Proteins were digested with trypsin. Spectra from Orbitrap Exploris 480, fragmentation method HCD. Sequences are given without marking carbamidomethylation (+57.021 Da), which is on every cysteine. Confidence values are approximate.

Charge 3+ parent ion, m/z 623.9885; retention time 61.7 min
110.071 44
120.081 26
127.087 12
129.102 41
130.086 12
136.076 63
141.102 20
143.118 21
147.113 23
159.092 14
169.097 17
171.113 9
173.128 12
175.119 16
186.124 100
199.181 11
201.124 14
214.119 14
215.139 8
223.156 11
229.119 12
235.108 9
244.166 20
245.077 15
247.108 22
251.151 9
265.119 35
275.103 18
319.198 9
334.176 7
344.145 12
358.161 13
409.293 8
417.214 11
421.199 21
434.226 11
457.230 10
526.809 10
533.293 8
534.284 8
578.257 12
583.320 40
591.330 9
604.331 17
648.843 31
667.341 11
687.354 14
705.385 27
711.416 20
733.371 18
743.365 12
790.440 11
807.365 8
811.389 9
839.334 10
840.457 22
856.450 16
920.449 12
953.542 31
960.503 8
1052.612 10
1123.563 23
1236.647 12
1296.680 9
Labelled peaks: 147.113: y1; 319.198: y3; 434.226: y4; 533.293: y5; 604.331: y6; 733.371: y7; 960.503: y9; 1123.563: y10; 1236.647: y11; 687.354: y12++; 214.119: b2; 129.102: y1-H2O; 130.086: y1-NH3; 201.124: y2-NH3; 186.124: a2; 421.199: int. PWH; 534.284: int. PWHI; 811.389: int. PWHIYN; 110.071: H immonium; 136.076: Y immonium; 159.092: W immonium
Hits:
#1 NVPWHIYNIEAVDTAK [confident]
Modified residues: none
Calculated monoisotopic mass: 1868.9421 Da
Bond coverage: 11 of 15
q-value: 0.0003
Residues whose order the peaks leave open: N1-V2, P3-W4, N8-I9, T14-A15
Probable second peptide in the scan: EYGLIDEVLEKPNQPK (3+), giving 244.166: y2; 583.320: y5; 711.416: y6; 840.457: y7; 953.542: y8; 1052.612: y9; 1296.680: y11